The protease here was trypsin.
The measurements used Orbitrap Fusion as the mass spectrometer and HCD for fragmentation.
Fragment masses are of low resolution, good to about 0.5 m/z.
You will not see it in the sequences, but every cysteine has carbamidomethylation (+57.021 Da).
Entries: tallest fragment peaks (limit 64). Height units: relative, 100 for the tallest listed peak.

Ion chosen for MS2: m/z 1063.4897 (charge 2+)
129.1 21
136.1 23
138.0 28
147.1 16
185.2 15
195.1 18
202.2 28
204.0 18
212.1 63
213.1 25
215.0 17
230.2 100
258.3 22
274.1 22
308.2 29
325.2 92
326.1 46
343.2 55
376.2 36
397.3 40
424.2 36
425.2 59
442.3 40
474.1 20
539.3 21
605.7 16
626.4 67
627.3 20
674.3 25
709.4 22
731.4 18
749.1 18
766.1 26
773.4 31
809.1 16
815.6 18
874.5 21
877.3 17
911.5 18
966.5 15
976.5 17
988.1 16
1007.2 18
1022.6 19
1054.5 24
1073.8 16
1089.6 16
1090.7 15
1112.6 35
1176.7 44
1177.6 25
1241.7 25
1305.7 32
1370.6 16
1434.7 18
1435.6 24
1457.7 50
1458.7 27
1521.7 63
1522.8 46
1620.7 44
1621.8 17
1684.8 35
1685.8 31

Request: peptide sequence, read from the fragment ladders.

A precursor at m/z 1063.4897 with charge 2+ means a neutral mass of 2124.965 Da.

Reading from the C-terminal end, the y series starts at water plus a proton (19.018):
y1 147.1: +128.1 = K/Q
y3 376.2: +229.1 = possibly D + N, or K/Q + T (order not shown)
y4 539.3: +163.1 = Y
y5 626.4: +87.1 = S
y6 773.4: +147.0 = maybe F, or M(+15.99)
y7 874.5: +101.1 = T
y9 1089.6: +215.1 = possibly K/Q + S, or N + T (order not shown)
y10 1176.7: +87.1 = S
y11 1305.7: +129.0 = E
y12 1434.7: +129.0 = E
y13 1521.7: +87.0 = S
y14 1684.8: +163.1 = Y
Mass difference, last y ion to MH+: 441.2 = residues left unassigned

b ladder, starting at 1.007 for a proton, read from the N-terminus:
b2 230.2: +229.2 = possibly D + N, or K/Q + T (order not shown)
b3 343.2: +113.0 = L/I
b4 442.3: +99.1 = V

What the steps support is <gap 229.2>LVYSEES<gap 215.1>T<gap 147.0>SY<gap 229.1>(K/Q); they leave the rest open. L stands for leucine or isoleucine, which have the same mass.

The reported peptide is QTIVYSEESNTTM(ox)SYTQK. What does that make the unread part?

QT accounts for the 229.2 gap (calc. 229.106).
NT accounts for the 215.1 gap (calc. 215.091).
M(ox) accounts for the 147.0 gap (calc. 147.035).
TQ accounts for the 229.1 gap (calc. 229.106).
The whole peptide comes to 2124.952 Da, against 2124.965 measured.

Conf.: secure
Peaks accounted for: 230.2 [b2]; 325.2 [b3-H2O]; 626.4 [y5]; 212.1 [b2-H2O]; 1521.7 [y13]; 343.2 [b3]; 1522.8 [y13 iso1]; 1176.7 [y10]; 442.3 [b4]; 376.2 [y3]; 1684.8 [y14]; 1305.7 [y11]; 1685.8 [y14 iso1]; 773.4 [y6]; 202.2 [a2]; 674.3 [b6-H2O]; 1177.6 [y10 iso1]; 1054.5 [prec-H2O++]; 136.1 [Imm-Y]; 129.1 [y1-H2O]; 539.3 [y4]; 874.5 [y7]; 627.3 [y5 iso1]; 1434.7 [y12]; 147.1 [y1]; 1089.6 [y9]